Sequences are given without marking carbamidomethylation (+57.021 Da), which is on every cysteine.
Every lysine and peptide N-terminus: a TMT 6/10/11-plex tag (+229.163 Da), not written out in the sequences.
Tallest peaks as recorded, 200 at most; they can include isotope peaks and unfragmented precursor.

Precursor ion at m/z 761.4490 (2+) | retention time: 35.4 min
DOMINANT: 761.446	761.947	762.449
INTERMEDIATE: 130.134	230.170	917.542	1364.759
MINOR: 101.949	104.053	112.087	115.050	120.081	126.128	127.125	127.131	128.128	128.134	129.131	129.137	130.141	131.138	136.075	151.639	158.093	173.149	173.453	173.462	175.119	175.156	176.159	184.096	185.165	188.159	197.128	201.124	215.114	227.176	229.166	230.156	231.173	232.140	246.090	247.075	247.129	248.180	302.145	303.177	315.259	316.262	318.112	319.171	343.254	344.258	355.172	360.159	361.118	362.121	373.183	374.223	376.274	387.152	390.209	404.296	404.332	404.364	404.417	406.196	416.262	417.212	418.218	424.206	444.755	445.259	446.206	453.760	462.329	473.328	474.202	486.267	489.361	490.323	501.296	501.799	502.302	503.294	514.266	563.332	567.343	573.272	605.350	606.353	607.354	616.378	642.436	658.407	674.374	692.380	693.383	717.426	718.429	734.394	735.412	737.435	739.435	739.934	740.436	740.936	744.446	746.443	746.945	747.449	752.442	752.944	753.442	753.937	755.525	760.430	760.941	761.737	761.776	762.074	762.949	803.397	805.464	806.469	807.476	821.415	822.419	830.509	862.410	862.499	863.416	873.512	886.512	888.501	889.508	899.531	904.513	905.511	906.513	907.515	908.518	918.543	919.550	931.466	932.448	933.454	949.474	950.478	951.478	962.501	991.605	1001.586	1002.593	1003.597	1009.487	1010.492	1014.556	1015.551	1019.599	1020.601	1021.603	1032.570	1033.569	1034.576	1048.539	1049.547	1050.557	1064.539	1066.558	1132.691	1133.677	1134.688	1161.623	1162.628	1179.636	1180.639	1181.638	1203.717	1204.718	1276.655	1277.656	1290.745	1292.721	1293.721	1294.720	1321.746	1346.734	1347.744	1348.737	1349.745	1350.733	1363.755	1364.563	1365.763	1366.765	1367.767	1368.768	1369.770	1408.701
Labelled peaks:
175.119	y1
232.140	y2
319.171	y3
390.209	y4
503.294	y5
616.378	y6
717.426	y7
830.509	y8
917.542	y9
1032.570	y10
1179.636	y11
343.254	b1
490.323	b2
605.350	b3
692.380	b4
805.464	b5
906.513	b6
1019.599	b7
1132.691	b8
1203.717	b9
1290.745	b10
158.093	y1-NH3
215.114	y2-NH3
302.145	y3-NH3
373.183	y4-NH3
486.267	y5-NH3
899.531	y9-H2O
1014.556	y10-H2O
1161.623	y11-H2O
674.374	b4-H2O
888.501	b6-H2O
1001.586	b7-H2O
315.259	a1
462.329	a2
991.605	a7
752.442	p-H2O++
761.446	p++
201.124	internal SL
227.176	internal LL
112.087	immonium R-NH3
120.081	immonium F
230.170	intact tag
126.128	tag reporter
127.125	tag reporter
127.131	tag reporter
128.128	tag reporter
128.134	tag reporter
129.131	tag reporter
129.137	tag reporter
130.134	tag reporter
130.141	tag reporter
131.138	tag reporter
231.173	intact tag isotope
316.262	a1 isotope
344.258	b1 isotope
606.353	b3 isotope
607.354	b3 2nd isotope
693.383	b4 isotope
718.429	y7 isotope
752.944	p-H2O++ isotope
753.442	p-H2O++ 2nd isotope
753.937	p-H2O++ 3rd isotope
761.947	p++ isotope
762.449	p++ 2nd isotope
762.949	p++ 3rd isotope
806.469	b5 isotope
807.476	b5 2nd isotope
889.508	b6-H2O isotope
907.515	b6 isotope
908.518	b6 2nd isotope
918.543	y9 isotope
919.550	y9 2nd isotope
1002.593	b7-H2O isotope
1003.597	b7-H2O 2nd isotope
1015.551	y10-H2O isotope
1020.601	b7 isotope
1021.603	b7 2nd isotope
1033.569	y10 isotope
1034.576	y10 2nd isotope
1162.628	y11-H2O isotope
1180.639	y11 isotope
1181.638	y11 2nd isotope
1204.718	b9 isotope
Ranked matches:
- LFDSLTLLASGR	very high
Modifications: only the fixed ones
Calculated monoisotopic mass: 1520.8765 Da
Precursor error: +4.5 ppm
Matched intensity: 73%
Bonds covered: 11 of 11
Protein: Broad substrate specificity ATP-binding cassette transporter ABCG2 (ABCG2, Q9UNQ0)
Protein positions: 252-263
Organism: Homo sapiens
Neutral mass: 1520.883 Da
Order taken from the database: none

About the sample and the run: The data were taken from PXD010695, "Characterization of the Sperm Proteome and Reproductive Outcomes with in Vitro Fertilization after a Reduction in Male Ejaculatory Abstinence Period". organism=Homo sapiens. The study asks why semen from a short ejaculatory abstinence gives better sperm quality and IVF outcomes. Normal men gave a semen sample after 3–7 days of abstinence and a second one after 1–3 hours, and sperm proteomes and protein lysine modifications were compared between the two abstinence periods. Sperm proteins digested with trypsin; label-free LC-MS/MS proteomics and analysis of lysine modifications (trimethyl, butyryl, propionyl, malonyl). Sample details: material: sperm from semen; clinical group: normal. The digesting enzyme was trypsin. Instrument = Orbitrap Fusion; fragmentation = HCD.